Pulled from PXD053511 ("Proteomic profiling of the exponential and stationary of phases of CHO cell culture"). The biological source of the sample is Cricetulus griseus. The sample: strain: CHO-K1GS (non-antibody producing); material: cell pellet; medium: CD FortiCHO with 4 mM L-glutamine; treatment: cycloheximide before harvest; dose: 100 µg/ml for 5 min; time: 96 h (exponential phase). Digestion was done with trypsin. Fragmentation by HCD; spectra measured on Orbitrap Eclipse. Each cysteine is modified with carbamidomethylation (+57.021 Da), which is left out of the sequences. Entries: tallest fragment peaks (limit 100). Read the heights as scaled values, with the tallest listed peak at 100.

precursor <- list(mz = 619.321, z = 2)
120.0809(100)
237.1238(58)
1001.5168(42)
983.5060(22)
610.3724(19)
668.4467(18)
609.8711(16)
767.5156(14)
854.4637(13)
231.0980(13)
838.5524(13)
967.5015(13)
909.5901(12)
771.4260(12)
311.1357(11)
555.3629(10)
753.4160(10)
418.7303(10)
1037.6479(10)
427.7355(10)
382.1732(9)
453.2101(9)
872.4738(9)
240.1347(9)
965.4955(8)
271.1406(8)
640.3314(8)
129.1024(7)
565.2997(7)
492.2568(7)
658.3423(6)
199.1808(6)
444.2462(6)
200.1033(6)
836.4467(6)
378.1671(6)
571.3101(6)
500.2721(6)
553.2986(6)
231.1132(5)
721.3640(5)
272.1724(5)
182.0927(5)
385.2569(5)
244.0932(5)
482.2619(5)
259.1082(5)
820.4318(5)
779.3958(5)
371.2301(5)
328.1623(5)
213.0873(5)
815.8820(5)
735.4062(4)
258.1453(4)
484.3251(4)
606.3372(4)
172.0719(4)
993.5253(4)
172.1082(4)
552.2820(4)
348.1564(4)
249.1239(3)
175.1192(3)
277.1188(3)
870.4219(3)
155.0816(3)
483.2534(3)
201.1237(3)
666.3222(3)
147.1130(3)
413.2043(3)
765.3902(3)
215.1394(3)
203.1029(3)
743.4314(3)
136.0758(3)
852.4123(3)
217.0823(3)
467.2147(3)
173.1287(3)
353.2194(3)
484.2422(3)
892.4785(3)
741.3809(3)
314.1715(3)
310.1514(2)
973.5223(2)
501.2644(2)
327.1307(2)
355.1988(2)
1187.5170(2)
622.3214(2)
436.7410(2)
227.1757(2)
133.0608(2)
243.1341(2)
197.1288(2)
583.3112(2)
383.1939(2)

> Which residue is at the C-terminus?
The residue is alanine (A).

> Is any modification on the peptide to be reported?
No reportable modification.

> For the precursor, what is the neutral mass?
1236.627 Da, which is the difference m/z − 1.00728 multiplied by 2.

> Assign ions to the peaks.
| m/z | ion |
|---|---|
| 237.1238 | y2 |
| 467.2147 | y4 |
| 258.1453 | b2 |
| 371.2301 | b3 |
| 500.2721 | b4 |
| 571.3101 | b5 |
| 658.3423 | b6 |
| 771.4260 | b7 |
| 872.4738 | b8 |
| 436.7410 | b8++ |
| 1001.5168 | b9 |
| 501.2644 | b9++ |
| 348.1564 | y3-H2O |
| 240.1347 | b2-H2O |
| 353.2194 | b3-H2O |
| 482.2619 | b4-H2O |
| 553.2986 | b5-H2O |
| 640.3314 | b6-H2O |
| 753.4160 | b7-H2O |
| 854.4637 | b8-H2O |
| 427.7355 | b8-H2O++ |
| 983.5060 | b9-H2O |
| 492.2568 | b9-H2O++ |
| 743.4314 | a7 |
| 973.5223 | a9 |
| 173.1287 | int SI-CO |
| 197.1288 | int IT-H2O |
| 201.1237 | int SI |
| 203.1029 | int TE-CO |
| 213.0873 | int TE-H2O |
| 215.1394 | int IT |
| 231.0980 | int TE |
| 243.1341 | int LE |
| 249.1239 | int EF-CO |
| 259.1082 | int EF-H2O |
| 277.1188 | int EF |
| 314.1715 | int LEA |
| 378.1671 | int TEF |
| 120.0809 | Imm-F |

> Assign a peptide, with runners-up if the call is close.
EKLEASITEFA [0.99]
Likely also present: DQTIVDPFSSK (2+), giving y1 147.1130, b2 244.0932, y5 565.2997, y7 779.3958, y8 892.4785, y9 993.5253